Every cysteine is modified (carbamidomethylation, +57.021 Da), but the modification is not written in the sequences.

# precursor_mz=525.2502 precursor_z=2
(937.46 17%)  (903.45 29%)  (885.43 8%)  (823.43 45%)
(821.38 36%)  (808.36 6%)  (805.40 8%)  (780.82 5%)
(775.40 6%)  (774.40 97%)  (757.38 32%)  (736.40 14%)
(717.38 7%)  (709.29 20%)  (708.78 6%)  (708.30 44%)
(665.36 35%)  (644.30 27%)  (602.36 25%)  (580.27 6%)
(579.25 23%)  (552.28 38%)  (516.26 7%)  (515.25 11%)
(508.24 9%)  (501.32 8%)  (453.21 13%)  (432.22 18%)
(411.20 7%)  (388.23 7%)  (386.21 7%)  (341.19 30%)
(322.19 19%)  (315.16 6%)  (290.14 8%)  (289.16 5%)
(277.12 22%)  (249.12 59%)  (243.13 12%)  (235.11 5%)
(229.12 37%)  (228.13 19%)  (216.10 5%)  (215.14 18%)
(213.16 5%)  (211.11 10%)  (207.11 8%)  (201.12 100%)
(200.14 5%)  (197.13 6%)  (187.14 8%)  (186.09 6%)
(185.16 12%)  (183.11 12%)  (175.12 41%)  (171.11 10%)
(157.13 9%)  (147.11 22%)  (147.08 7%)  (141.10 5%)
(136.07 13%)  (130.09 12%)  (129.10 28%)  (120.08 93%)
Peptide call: DIIEM[Oxidation]AADR
Confidence: secure
Next best: none
Modifications: oxidation on M5
Precursor mass error: -0.1 ppm
Bond coverage: 6 of 8
Protein's organism: Caenorhabditis elegans
Residues whose order the peaks leave open: D1-I2
Annotation:
| m/z | ion |
|---|---|
| 175.12 | y1 |
| 290.14 | y2 |
| 432.22 | y4 |
| 579.25 | y5 |
| 708.30 | y6 |
| 821.38 | y7 |
| 411.20 | y7++ |
| 229.12 | b2 |
| 644.30 | y6-CH4SO |
| 757.38 | y7-CH4SO |
| 211.11 | b2-H2O |
| 201.12 | a2 |

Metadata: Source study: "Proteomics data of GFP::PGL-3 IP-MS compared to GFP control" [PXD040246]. In terms of species, the sample is from Caenorhabditis elegans. The sample: material: embryos; treatment: heat stress (26 °C); extract: GFP-Trap immunoprecipitation. Protease for the digest: trypsin. MS instrument: Orbitrap Exploris 480 | fragmentation: HCD.